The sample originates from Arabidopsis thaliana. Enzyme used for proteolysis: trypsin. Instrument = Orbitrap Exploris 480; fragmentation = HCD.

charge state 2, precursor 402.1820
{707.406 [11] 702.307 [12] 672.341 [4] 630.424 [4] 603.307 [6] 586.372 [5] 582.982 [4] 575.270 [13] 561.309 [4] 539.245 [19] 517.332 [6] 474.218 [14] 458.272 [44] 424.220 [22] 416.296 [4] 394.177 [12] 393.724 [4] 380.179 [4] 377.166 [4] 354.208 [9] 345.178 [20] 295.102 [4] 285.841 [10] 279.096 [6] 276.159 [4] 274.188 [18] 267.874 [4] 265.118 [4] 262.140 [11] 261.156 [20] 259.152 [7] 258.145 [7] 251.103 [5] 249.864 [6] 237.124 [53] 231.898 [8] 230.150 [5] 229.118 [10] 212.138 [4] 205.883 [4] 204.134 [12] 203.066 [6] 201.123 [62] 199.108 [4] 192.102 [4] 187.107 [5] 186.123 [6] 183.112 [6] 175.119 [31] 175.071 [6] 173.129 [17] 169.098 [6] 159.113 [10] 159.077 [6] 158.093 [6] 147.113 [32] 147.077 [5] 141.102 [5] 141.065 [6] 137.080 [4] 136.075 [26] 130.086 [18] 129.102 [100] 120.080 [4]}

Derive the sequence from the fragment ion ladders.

The neutral mass of the precursor (m/z 402.1820, 2+) is 802.349 Da.

y ladder (C-terminus first), start = water + proton (19.018):
y1 147.113: +128.095 = K
y2 204.134: +57.021 = G
y3 261.156: +57.022 = G
y4 424.220: +163.064 = Y
y5 539.245: +115.025 = D
y6 702.307: +163.062 = Y
Step from the final y ion to the whole peptide (MH+): 101.05 = T

Matched to TYDYGGK, 802.350 Da calc.

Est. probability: 0.99
Peaks accounted for:
- 129.102: y1-H2O
- 130.086: y1-NH3
- 136.075: imm(Y)
- 137.080: imm(Y) iso1
- 147.113: y1
- 186.123: y2-H2O
- 187.107: y2-NH3
- 204.134: y2
- 237.124: a2
- 261.156: y3
- 265.118: b2
- 424.220: y4
- 539.245: y5
- 702.307: y6